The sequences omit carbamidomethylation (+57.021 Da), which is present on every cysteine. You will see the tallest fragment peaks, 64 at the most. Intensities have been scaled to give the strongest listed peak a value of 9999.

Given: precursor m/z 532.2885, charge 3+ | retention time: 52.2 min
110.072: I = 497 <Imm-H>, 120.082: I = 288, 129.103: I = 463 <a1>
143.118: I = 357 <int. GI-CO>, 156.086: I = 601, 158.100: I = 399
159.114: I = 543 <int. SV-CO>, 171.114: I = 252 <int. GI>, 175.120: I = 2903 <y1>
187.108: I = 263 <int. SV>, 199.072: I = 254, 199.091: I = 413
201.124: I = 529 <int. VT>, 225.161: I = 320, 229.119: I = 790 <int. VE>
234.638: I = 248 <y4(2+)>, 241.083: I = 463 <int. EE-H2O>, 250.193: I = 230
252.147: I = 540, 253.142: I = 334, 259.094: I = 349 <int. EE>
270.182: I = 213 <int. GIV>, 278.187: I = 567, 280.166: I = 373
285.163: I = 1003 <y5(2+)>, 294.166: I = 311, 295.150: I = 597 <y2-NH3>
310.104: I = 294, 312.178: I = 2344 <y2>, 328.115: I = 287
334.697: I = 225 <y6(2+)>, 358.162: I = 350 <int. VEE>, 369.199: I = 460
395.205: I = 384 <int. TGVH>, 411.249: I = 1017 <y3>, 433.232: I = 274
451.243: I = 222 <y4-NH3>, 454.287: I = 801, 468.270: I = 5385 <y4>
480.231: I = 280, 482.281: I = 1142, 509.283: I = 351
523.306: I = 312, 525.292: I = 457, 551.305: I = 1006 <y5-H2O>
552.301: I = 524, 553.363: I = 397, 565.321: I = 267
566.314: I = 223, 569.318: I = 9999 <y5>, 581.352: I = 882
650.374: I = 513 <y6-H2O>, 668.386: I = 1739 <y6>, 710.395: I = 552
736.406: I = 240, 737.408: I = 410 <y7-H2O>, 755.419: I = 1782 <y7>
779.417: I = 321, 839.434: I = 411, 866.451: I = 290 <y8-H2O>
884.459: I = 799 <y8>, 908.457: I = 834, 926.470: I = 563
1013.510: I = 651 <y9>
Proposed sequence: [Carbamyl]-IRGIVEESVTGVHR - highly likely
Molecular formula: C67H115N23O22
Theoretical neutral mass: 1593.8587 Da
Precursor mass error: -9.4 ppm
Cleavages seen: 9 of 13
Protein: S-adenosylhomocysteine hydrolase-like protein 1 (AHCYL1, O43865)
Position in protein: 248-261
Protein's organism: Homo sapiens
Order not fixed by the main ion series: I1-V5

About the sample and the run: Biological source: Homo sapiens. The protease used was trypsin. MS/MS fragmentation: HCD.